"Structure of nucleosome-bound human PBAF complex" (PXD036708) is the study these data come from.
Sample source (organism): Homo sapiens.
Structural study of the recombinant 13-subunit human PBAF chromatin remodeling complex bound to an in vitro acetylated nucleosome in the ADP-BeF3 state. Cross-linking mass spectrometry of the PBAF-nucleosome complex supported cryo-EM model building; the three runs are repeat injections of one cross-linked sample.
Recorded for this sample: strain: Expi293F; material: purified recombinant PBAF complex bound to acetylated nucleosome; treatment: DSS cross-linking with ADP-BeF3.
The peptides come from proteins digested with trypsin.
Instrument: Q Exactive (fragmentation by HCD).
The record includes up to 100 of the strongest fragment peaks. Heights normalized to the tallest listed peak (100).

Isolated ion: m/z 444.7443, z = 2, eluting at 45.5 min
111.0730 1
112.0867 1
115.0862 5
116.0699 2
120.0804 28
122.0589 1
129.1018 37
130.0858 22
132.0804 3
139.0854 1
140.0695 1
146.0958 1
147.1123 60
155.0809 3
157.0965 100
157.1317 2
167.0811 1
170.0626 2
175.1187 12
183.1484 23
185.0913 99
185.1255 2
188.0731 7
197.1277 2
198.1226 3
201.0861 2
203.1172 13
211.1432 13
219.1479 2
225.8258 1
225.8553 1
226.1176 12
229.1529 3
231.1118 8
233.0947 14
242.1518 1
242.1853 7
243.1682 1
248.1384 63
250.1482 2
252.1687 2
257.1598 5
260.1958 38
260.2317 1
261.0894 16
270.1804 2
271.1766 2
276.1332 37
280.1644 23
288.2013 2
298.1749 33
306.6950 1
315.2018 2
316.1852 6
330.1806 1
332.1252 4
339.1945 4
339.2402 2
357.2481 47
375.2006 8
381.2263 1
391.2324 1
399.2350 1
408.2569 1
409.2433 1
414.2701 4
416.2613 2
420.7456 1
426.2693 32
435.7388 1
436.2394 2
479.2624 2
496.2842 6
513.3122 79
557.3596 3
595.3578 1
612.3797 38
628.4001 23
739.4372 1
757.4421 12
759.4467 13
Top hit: MEAISPLK
Certainty: 0.99
Matched intensity: 37%
Cleavages seen: 6 of 7
Species: Homo sapiens
Specificity: one end was not made by the enzyme
Order not fixed by the main ion series: I4-S5
Fragment assignments: y(1) 147.1123; y(2) 260.1958; y(3) 357.2481; y(5) 557.3596; y(6) 628.4001; y(7) 757.4421; b(2) 261.0894; b(3) 332.1252; y(1)-H2O 129.1018; y(1)-NH3 130.0858; y(2)-H2O 242.1853; y(2)-NH3 243.1682; y(3)-H2O 339.2402; y(4)-H2O 426.2693; y(5)-H2O^2 270.1804; y(7)-H2O 739.4372; a(2) 233.0947; precursor-H2O^2 435.7388; int(ISP-H2O) 280.1644; int(ISP) 298.1749